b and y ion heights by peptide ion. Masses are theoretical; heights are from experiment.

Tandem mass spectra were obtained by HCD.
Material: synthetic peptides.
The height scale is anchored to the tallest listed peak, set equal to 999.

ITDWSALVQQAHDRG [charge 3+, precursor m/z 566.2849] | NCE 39
215.139 351 b(2)
232.140 364 y(2)
347.167 190 y(3)
455.728 93 y(8)++
484.226 353 y(4)
555.263 406 y(5)
683.322 549 y(6)
811.381 999 y(7)
910.449 711 y(8)
1023.533 450 y(9)
1094.570 266 y(10)
1181.602 341 y(11)

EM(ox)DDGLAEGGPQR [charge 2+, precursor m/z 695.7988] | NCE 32
175.119 86 y(1)
277.085 83 b(2)
303.178 12 y(2)
357.680 3 y(7)++
392.112 19 b(3)
400.230 106 y(3)
457.252 144 y(4)
507.139 16 b(4)
514.273 636 y(5)
564.161 17 b(5)
643.316 526 y(6)
677.245 20 b(6)
714.353 999 y(7)
748.282 9 b(7)
827.437 134 y(8)
877.324 4 b(8)
884.458 288 y(9)
999.485 114 y(10)
1114.512 271 y(11)

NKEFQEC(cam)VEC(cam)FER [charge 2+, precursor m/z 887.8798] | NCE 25
175.119 135 y(1)
243.145 400 b(2)
304.162 82 y(2)
372.188 494 b(3)
451.230 75 y(3)
519.256 211 b(4)
611.261 254 y(4)
647.315 145 b(5)
702.290 16 y(10)++
740.303 304 y(5)
776.357 151 b(6)
830.858 377 y(12)++
839.372 182 y(6)
936.388 43 b(7)
999.402 486 y(7)
1035.456 150 b(8)
1128.445 563 y(8)
1164.499 127 b(9)
1256.503 539 y(9)
1324.530 15 b(10)
1403.572 999 y(10)
1471.598 18 b(11)
1532.615 751 y(11)
1600.641 78 b(12)

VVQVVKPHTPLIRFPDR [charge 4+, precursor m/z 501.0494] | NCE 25
175.119 36 y(1)
199.144 218 b(2)
327.203 84 b(3)
338.535 8 y(8)+++
372.217 4 y(9)+++
417.903 1 y(10)+++
426.271 14 b(4)
450.254 31 y(11)+++
458.772 2 y(7)++
492.953 49 y(12)+++
494.801 18 b(9)++
507.298 76 y(8)++
525.340 4 b(5)
525.975 95 y(13)+++
534.267 2 y(4)
557.822 21 y(9)++
558.998 272 y(14)+++
601.684 999 y(15)+++
609.693 6 b(16)+++
626.352 6 y(10)++
634.707 140 y(16)+++
674.878 104 y(11)++
738.925 16 y(12)++
788.460 25 y(13)++
837.994 4 y(14)++

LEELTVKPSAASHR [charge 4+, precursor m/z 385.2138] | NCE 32
156.593 40 y(2)++
175.119 216 y(1)
181.100 3 y(5)+++
200.109 55 y(3)++
235.627 45 y(4)++
242.461 10 y(7)+++
243.134 151 b(2)
271.146 15 y(5)++
285.159 5 y(8)+++
312.178 95 y(2)
314.662 11 y(6)++
351.865 22 y(10)+++
363.188 253 y(7)++
372.177 55 b(3)
389.560 10 y(11)+++
399.210 294 y(3)
427.236 305 y(8)++
470.247 217 y(4)
476.770 35 y(9)++
485.261 10 b(4)
527.294 110 y(10)++
541.284 139 y(5)
583.836 65 y(11)++
586.308 5 b(5)
628.316 229 y(6)
648.357 11 y(12)++
685.377 3 b(6)
725.369 999 y(7)
853.464 74 y(8)
952.532 15 y(9)

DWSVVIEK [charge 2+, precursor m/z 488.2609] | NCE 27
147.113 77 y(1)
276.155 142 y(2)
302.114 277 b(2)
389.146 30 b(3)
389.239 116 y(3)
430.747 14 y(7)++
488.308 214 y(4)
587.376 139 y(5)
674.408 999 y(6)
860.488 5 y(7)

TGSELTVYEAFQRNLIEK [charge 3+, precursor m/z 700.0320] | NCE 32
147.113 174 y(1)
159.076 399 b(2)
246.108 195 b(3)
276.155 233 y(2)
375.151 167 b(4)
389.239 95 y(3)
488.235 62 b(5)
502.324 26 y(4)
524.301 23 y(8)++
559.819 88 y(9)++
616.366 28 y(5)
624.341 93 y(10)++
688.351 64 b(7)
705.872 498 y(11)++
755.407 437 y(12)++
772.468 47 y(6)
798.886 5 b(14)++
805.930 999 y(13)++
862.473 544 y(14)++
900.526 58 y(7)
926.994 183 y(15)++
970.510 270 y(16)++
999.021 165 y(17)++
1047.595 68 y(8)
1118.632 86 y(9)
1247.674 71 y(10)
1410.738 100 y(11)
1509.806 19 y(12)

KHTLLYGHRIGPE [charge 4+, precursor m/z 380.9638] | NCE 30
133.584 18 b(2)++
148.060 105 y(1)
184.108 20 b(3)++
240.650 23 b(4)++
245.113 280 y(2)
266.161 137 b(2)
297.192 23 b(5)++
302.135 138 y(3)
347.854 15 y(9)+++
354.693 341 y(6)++
367.209 122 b(3)
369.545 57 b(9)+++
383.204 414 y(7)++
407.235 27 b(7)++
407.240 27 b(10)+++
415.219 69 y(4)
426.247 247 b(11)+++
464.735 999 y(8)++
480.293 65 b(4)
521.277 735 y(9)++
553.815 63 b(9)++
571.320 258 y(5)
577.819 70 y(10)++
593.377 27 b(5)
628.343 57 y(11)++
638.867 24 b(11)++
708.379 114 y(6)
765.400 391 y(7)
928.464 114 y(8)

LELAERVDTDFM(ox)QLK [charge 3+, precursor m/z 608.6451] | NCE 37
147.113 400 y(1)
243.134 999 b(2)
260.197 400 y(2)
341.683 9 y(5)++
356.218 45 b(3)
388.255 98 y(3)
535.291 68 y(4)
556.768 9 y(9)++
571.788 8 b(10)++
634.819 45 y(10)++
682.359 142 y(5)
699.340 61 y(11)++
734.859 188 y(12)++
791.401 341 y(13)++
797.386 35 y(6)
855.922 145 y(14)++
898.434 56 y(7)
926.494 17 b(8)
1013.461 40 y(8)
1112.529 24 y(9)
1142.569 30 b(10)

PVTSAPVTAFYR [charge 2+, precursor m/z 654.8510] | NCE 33
175.119 699 y(1)
197.128 505 b(2)
298.176 241 b(3)
338.182 39 y(2)
385.208 52 b(4)
427.232 155 y(7)++
456.245 77 b(5)
556.288 54 y(4)
657.336 86 y(5)
853.457 999 y(7)
924.494 157 y(8)
1011.526 229 y(9)
1112.573 547 y(10)
1211.642 101 y(11)

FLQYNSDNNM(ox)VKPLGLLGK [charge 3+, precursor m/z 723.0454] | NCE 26
147.113 78 y(1)
204.134 112 y(2)
261.160 508 b(2)
317.218 77 y(3)
349.234 25 y(7)++
389.218 529 b(3)
413.281 31 y(8)++
430.302 18 y(4)
487.324 50 y(5)
552.282 66 b(4)
593.355 57 y(11)++
650.376 136 y(12)++
666.325 51 b(5)
697.461 237 y(7)
707.890 190 y(13)++
751.406 380 y(14)++
808.427 596 y(15)++
825.556 46 y(8)
889.959 999 y(16)++
953.988 462 y(17)++
1010.530 54 y(18)++

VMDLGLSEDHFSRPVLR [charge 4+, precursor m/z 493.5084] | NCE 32
175.119 90 y(1)
231.116 84 b(2)
337.866 12 y(8)+++
346.143 88 b(3)
364.232 15 y(6)++
376.209 4 y(9)+++
437.767 36 y(7)++
448.234 75 y(11)+++
484.324 43 y(4)
485.928 50 y(12)+++
504.935 95 y(13)+++
506.296 413 y(8)++
516.249 5 b(5)
542.630 54 y(14)+++
563.809 120 y(9)++
580.972 26 y(15)+++
628.331 128 y(10)++
629.333 31 b(6)
671.847 883 y(11)++
728.389 214 y(12)++
756.900 999 y(13)++
813.442 141 y(14)++
870.955 99 y(15)++

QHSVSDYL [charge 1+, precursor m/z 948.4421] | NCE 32
266.125 999 b(2)
295.165 161 y(2)
353.157 606 b(3)
410.192 24 y(3)
452.225 130 b(4)
497.224 53 y(4)
539.257 92 b(5)
654.284 139 b(6)
683.325 25 y(6)
817.348 242 b(7)
820.384 170 y(7)

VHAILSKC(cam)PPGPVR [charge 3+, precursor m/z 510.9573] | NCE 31
175.119 59 y(1)
237.135 505 b(2)
263.161 114 y(5)++
308.172 268 b(3)
311.687 528 y(6)++
371.240 16 y(3)
391.703 79 y(7)++
421.256 112 b(4)
428.262 87 y(4)
455.252 52 b(8)++
455.750 44 y(8)++
499.266 53 y(9)++
525.314 531 y(5)
534.340 87 b(5)
555.808 85 y(10)++
580.816 10 b(11)++
612.350 64 y(11)++
621.372 67 b(6)
622.367 999 y(6)
647.869 270 y(12)++
749.467 51 b(7)
782.398 247 y(7)
909.497 15 b(8)
910.493 53 y(8)
997.525 76 y(9)
1110.609 39 y(10)